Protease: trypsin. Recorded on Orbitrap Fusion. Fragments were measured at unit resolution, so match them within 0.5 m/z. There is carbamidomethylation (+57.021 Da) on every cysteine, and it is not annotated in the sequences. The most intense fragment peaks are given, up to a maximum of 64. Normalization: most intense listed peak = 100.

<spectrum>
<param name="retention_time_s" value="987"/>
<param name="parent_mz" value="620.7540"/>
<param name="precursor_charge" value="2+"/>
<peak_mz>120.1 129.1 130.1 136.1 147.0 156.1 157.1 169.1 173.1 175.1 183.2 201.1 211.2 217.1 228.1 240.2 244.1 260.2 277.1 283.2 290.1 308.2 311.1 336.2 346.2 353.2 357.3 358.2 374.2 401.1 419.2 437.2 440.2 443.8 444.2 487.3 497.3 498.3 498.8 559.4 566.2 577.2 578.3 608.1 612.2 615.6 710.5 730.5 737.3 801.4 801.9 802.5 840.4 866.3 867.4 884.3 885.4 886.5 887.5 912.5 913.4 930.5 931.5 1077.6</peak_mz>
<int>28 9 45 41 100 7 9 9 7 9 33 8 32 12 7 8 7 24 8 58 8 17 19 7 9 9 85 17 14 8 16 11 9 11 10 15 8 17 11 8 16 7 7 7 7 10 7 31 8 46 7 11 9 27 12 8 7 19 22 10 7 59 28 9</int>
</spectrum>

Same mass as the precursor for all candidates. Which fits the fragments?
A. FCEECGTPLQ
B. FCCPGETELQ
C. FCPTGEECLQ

Pick A, FCEECGTPLQ. Ion matches (b and y): 7 for A, 3 for B and 3 for C.

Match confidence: 0.99
Peak assignments:
y1-H2O	129.1
y1-NH3	130.1
y1	147.0
y2	260.2
b2-H2O	290.1
b2	308.2
y3	357.3
y3 isotope	358.2
b3-H2O	419.2
b3	437.2
y4-H2O	440.2
y5-H2O	497.3
y5-NH3	498.3
b4	566.2
b7-H2O	866.3
b7-H2O isotope	867.4
b7	884.3